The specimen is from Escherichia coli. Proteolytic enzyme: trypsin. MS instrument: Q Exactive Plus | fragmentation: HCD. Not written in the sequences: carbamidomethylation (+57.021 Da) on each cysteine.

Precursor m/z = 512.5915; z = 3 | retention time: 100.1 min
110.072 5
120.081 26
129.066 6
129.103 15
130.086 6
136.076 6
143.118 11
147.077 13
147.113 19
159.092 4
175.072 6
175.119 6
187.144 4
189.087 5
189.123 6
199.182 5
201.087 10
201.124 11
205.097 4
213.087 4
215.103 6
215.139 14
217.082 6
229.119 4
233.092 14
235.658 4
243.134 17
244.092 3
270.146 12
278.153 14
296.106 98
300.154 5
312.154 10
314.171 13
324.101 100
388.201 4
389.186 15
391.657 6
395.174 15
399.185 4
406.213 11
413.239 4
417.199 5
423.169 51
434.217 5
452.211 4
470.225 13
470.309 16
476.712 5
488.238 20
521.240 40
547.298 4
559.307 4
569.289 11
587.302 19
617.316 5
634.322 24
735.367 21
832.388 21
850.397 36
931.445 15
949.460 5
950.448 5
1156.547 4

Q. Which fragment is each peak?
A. y1 (147.113) | y2 (278.153) | y3 (406.213) | y4 (521.240) | y5 (634.322) | y6 (735.367) | y7 (850.397) | y8 (949.460) | b2 (175.072) | b4 (417.199) | b5 (488.238) | b6 (587.302) | y1-H2O (129.103) | y1-NH3 (130.086) | y3-H2O (388.201) | y3-NH3 (389.186) | y7-H2O (832.388) | y8-H2O (931.445) | b3-H2O (270.146) | b4-H2O (399.185) | b5-H2O (470.225) | b6-H2O (569.289) | a2 (147.077) | a6 (559.307) | internal EAV (300.154) | internal LEA (314.171) | internal LEAV (413.239)

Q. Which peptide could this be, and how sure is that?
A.
1. SSLEAVVDTLDQMK - 0.99

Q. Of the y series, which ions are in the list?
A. y1, y2, y3, y4, y5, y6, y7 and y8.